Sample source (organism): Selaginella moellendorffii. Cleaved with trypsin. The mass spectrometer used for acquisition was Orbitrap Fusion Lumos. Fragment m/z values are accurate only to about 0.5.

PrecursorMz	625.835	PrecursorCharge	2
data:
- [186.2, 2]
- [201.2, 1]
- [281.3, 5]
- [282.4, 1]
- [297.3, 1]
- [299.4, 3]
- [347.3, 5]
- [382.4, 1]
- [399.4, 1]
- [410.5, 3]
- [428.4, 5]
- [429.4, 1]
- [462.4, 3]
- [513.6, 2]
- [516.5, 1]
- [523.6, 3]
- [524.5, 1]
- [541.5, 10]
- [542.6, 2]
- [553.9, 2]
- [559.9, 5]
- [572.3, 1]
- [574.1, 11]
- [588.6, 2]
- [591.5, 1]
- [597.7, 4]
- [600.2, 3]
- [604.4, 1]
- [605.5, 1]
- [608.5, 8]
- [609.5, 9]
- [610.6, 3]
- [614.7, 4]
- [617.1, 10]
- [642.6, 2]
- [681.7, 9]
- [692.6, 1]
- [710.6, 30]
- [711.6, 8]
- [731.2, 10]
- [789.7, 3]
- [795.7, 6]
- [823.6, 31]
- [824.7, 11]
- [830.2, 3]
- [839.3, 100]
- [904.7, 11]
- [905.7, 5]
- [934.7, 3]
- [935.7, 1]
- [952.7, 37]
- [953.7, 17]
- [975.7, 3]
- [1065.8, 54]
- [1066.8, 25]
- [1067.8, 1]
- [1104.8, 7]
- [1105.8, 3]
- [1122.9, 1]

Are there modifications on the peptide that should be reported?
No modifications to list.

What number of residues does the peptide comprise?
Length: 11 residues.

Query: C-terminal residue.
Lysine, written K.

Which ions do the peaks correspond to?
347.3,y3 +AEK
462.4,y4 +D
609.5,y5 +F
710.6,y6 +T
823.6,y7 +I
952.7,y8 +E
1065.8,y9 +L
597.7,y10²⁺ +K
186.2,b2 +GK
299.4,b3 +L
428.4,b4 +E
541.5,b5 +I
642.6,b6 +T
789.7,b7 +F
904.7,b8 +D
975.7,b9 +A
1104.8,b10 +E
591.5,y5-H2O
692.6,y6-H2O
934.7,y8-H2O
281.3,b3-H2O
410.5,b4-H2O
523.6,b5-H2O
513.6,a5
614.7,a6
617.1,precursor-H2O²⁺
429.4,b4 13C
542.6,b5 13C
610.6,y5 13C
711.6,y6 13C
824.7,y7 13C
905.7,b8 13C
953.7,y8 13C
1066.8,y9 13C
1105.8,b10 13C

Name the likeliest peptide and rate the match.
* GKLEITFDAEK: very strong, 99%